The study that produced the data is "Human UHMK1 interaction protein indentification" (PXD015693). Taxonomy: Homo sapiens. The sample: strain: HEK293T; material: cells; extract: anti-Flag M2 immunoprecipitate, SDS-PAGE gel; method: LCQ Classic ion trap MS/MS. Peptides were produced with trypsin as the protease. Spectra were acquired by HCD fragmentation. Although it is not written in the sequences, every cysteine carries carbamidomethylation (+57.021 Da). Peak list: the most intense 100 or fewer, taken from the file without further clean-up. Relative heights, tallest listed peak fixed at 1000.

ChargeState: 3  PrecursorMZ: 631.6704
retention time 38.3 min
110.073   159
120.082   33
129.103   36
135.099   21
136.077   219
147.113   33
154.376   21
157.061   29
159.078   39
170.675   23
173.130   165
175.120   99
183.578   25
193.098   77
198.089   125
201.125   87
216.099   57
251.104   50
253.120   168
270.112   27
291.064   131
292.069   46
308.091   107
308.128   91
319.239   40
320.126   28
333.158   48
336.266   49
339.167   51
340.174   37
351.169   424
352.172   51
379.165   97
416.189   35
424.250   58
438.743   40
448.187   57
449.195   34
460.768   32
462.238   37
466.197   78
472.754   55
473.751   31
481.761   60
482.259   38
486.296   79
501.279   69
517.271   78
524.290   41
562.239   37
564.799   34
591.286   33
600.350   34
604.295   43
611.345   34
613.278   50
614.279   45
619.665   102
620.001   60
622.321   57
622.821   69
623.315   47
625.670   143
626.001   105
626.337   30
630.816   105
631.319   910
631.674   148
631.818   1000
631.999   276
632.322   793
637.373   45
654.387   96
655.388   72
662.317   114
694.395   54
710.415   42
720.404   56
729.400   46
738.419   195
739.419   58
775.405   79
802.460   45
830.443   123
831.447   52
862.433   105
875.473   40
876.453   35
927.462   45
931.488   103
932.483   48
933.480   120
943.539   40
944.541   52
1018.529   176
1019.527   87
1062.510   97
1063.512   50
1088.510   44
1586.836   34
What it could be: {"(fo)-RPELLTHSTTEVTQPR": 0.60}
Identified fragments: {"110.073": "immonium H", "175.120": "y1", "472.754": "b8-H2O^2", "481.761": "b8^2", "482.259": "b8^2+i", "501.279": "y4", "524.290": "b4", "600.350": "y5", "625.670": "precursor-H2O^3", "626.001": "precursor-H2O^3+i", "626.337": "precursor-H2O^3+2i", "631.674": "precursor^3", "637.373": "b5", "720.404": "b6-H2O", "729.400": "y6", "738.419": "b6", "739.419": "b6+i", "830.443": "y7", "831.447": "y7+i", "875.473": "b7", "931.488": "y8", "1018.529": "y9", "1019.527": "y9+i"}